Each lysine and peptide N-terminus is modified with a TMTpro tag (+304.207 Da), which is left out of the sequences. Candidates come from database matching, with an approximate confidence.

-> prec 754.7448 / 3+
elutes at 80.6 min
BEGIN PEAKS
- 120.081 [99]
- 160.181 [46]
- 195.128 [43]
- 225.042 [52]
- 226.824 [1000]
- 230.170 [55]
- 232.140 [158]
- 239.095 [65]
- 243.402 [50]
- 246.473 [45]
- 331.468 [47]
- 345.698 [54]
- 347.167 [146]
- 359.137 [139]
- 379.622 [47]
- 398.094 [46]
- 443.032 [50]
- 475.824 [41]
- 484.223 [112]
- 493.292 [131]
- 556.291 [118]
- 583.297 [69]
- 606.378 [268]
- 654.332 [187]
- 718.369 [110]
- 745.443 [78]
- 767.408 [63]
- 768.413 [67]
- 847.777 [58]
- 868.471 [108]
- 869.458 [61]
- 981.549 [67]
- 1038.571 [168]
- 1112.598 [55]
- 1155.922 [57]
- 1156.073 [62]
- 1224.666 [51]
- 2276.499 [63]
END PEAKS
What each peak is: 232.14 = y2 +GR | 347.17 = y3 +N(deam) | 484.22 = y4 +H | 583.30 = y5 +V | 654.33 = y6 +A | 767.41 = y7 +I | 868.47 = y8 +T | 981.55 = y9 +L | 1038.57 = y10 +G | 493.29 = b2 +ST | 606.38 = b3 +I | 1224.67 = b8 | 359.14 = PNM(ox) internal | 120.08 = imm(F)
Best match: STIFPNM(ox)IGLTIAVHN(deam)GR (95%)
Modifications: oxidation on M7 and deamidation on N16
Chemical formula: C94[13C]7H165N25[15N]2O29S
Bond coverage: 11 of 17
Observed mass: 2261.213 Da
Order not fixed by the main ion series: S1-T2, F4-I8, G17-R18

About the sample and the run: Proteolysis: trypsin. The experiment used Orbitrap Fusion Lumos as its mass spectrometer.